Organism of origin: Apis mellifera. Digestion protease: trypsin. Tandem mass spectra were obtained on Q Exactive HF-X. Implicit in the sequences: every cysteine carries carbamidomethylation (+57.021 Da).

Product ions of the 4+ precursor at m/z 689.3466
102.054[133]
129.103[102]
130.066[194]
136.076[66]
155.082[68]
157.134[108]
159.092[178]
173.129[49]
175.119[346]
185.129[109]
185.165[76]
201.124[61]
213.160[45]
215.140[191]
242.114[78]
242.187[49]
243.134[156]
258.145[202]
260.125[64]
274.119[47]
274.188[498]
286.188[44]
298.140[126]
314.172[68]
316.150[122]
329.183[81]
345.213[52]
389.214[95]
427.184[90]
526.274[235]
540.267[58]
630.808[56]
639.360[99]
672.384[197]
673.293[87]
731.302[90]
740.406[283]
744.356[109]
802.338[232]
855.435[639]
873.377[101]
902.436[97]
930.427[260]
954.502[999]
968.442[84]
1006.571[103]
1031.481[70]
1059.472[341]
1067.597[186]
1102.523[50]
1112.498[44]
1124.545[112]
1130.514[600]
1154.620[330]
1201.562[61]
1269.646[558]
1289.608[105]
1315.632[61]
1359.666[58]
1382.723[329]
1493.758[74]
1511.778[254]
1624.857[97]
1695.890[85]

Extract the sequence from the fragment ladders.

The neutral mass is 2753.357 Da for the 4+ precursor at m/z 689.3466.

y ions in order from the C-terminus, measured from water plus a proton (19.018):
y1 175.119: +156.101 = R
y2 274.188: +99.069 = V
y3 389.214: +115.026 = D
y4 526.274: +137.060 = H
y5 639.360: +113.086 = L/I
y6 740.406: +101.046 = T
y7 855.435: +115.029 = D
y8 954.502: +99.067 = V
y10 1154.620: +200.118 = a gap consistent with L/I + S, or T + V
y11 1269.646: +115.026 = D
y12 1382.723: +113.077 = L/I
y13 1511.778: +129.055 = E
y14 1624.857: +113.079 = L/I
y15 1695.890: +71.033 = A
What is left from the last y ion to MH+: 1058.47 = a gap, left open

The b series goes from the N-terminus, and its starting value is a proton (1.007):
b(n) 258.145: +257.138 = a gap consistent with E + K, or R + T
b(n) 329.183: +71.038 = A
b(n) 744.356: +415.173 = a gap, left open
b(n) 930.427: +186.071 = W
b(n) 1059.472: +129.045 = E
b(n) 1130.514: +71.042 = A

These singly charged ions give only part of the sequence: <257.138>A<415.173>WEALELD<200.118>VDTLHDVR. L is written for L/I.

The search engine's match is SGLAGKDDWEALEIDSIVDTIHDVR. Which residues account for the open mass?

The gap of 257.138 is SGL, calculated 257.138.
The gap of 415.173 is GKDD, calculated 415.170.
The gap of 200.118 is SI, calculated 200.116.
The peptide's calculated mass is 2753.351 Da.

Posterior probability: 0.99
Peak annotations: {"Imm-E": 102.05, "internal LA-CO": 157.13, "Imm-W": 159.09, "internal SI-CO": 173.13, "y1": 175.12, "internal LA": 185.13, "internal IV-CO": 185.17, "internal SI": 201.12, "internal IV": 213.16, "internal TI": 215.14, "internal LE": 243.13, "b3": 258.15, "y2": 274.19, "internal IDS-H2O": 298.14, "internal EAL": 314.17, "internal IDS": 316.15, "b4": 329.18, "y3": 389.21, "y4": 526.27, "y5": 639.36, "y6": 740.41, "b8": 744.36, "y7": 855.44, "a9": 902.44, "b9": 930.43, "y8": 954.50, "a10": 1031.48, "b10": 1059.47, "a11": 1102.52, "b11-H2O": 1112.50, "b11": 1130.51, "y10": 1154.62, "y11": 1269.65, "y12": 1382.72, "y13-H2O": 1493.76, "y13": 1511.78, "y14": 1624.86, "y15": 1695.89}